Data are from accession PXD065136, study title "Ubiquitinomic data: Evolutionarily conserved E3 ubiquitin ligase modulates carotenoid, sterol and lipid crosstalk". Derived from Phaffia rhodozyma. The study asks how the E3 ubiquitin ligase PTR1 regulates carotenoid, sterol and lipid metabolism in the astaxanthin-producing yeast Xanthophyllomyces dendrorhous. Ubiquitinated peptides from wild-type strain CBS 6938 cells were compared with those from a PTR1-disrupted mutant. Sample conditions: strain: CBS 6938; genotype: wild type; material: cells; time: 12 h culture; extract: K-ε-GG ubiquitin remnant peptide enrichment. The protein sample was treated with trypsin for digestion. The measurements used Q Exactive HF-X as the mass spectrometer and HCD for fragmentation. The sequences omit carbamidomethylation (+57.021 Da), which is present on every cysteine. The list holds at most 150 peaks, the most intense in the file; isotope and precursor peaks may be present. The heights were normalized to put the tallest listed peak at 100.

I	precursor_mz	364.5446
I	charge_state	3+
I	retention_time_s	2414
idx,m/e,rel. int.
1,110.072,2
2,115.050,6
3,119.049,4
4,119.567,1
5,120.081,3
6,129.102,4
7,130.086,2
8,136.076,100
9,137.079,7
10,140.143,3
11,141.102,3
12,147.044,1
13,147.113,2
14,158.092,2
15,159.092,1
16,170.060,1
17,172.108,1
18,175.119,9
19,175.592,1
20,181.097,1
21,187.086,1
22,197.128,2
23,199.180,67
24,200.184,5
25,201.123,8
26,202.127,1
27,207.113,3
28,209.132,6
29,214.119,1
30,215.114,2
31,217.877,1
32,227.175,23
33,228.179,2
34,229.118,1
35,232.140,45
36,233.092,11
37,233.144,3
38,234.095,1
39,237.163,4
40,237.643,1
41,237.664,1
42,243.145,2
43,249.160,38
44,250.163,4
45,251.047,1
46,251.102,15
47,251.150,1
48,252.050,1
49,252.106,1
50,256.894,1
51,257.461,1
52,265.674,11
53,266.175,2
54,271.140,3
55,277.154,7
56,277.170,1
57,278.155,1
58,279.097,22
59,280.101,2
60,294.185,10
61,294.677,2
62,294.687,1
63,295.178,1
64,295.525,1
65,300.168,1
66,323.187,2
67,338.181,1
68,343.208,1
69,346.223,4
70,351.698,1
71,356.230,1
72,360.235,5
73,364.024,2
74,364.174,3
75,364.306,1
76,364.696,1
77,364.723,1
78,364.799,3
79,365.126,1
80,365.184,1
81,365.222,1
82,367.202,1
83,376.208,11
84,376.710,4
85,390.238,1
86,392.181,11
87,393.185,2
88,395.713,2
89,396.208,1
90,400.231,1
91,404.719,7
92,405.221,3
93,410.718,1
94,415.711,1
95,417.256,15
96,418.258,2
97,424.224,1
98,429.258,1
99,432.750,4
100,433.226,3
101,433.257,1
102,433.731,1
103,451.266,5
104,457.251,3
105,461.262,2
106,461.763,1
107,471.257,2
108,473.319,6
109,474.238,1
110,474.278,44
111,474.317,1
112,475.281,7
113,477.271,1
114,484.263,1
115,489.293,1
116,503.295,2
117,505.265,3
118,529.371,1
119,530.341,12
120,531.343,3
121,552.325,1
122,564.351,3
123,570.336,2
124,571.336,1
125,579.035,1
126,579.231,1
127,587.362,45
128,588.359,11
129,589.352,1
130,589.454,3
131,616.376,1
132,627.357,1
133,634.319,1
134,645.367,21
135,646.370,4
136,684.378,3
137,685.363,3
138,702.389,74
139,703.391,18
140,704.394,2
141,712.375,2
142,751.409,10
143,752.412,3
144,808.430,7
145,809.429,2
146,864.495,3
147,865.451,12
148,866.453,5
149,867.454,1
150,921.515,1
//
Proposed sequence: ILYDIK(gg)GR (confident, 99%)
PTMs: a diglycine remnant of ubiquitin on K6 | Molecular formula: C49H82N14O14 | Theoretical neutral mass: 1090.6135 Da | Intensity explained: 69% | Backbone bonds with an ion: 6 of 7 | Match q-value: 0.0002 | Order not shown by the fragments: none
What each peak is:
y1 +R	175.12
y2 +G	232.14
y3 +K(gg)	474.28
y3^2	237.64
y4 +I	587.36
y4^2	294.19
y5 +D	702.39
y5^2	351.70
y6 +Y	865.45
y6^2	433.23
b2 +IL	227.18
b3 +Y	390.24
b4 +D	505.27
y1-NH3	158.09
y2-NH3	215.11
y3-NH3	457.25
y4-NH3	570.34
y5-H2O	684.38
y5-NH3	685.36
y6-H2O^2	424.22
a2	199.18
a4	477.27
int DI-CO	201.12
int DI	229.12
int LY-CO	249.16
int YD-CO	251.10
int LY	277.15
int YD	279.10
int K(gg)G	300.17
int IK(gg)	356.23
int LYD	392.18
int DIK(gg)	471.26
int YDIK(gg)	634.32
immonium Y	136.08
immonium Y isotope	137.08
a2 isotope	200.18
int DI-CO isotope	202.13
b2 isotope	228.18
y2 isotope	233.14
int LY-CO isotope	250.16
int YD-CO isotope	252.11
int LY isotope	278.16
int YD isotope	280.10
y4^2 isotope	294.69
int LYD isotope	393.19
y6^2 isotope	433.73
y3 isotope	475.28
y4-NH3 isotope	571.34
y5 isotope	703.39
y5 2nd isotope	704.39
y6 isotope	866.45
y6 2nd isotope	867.45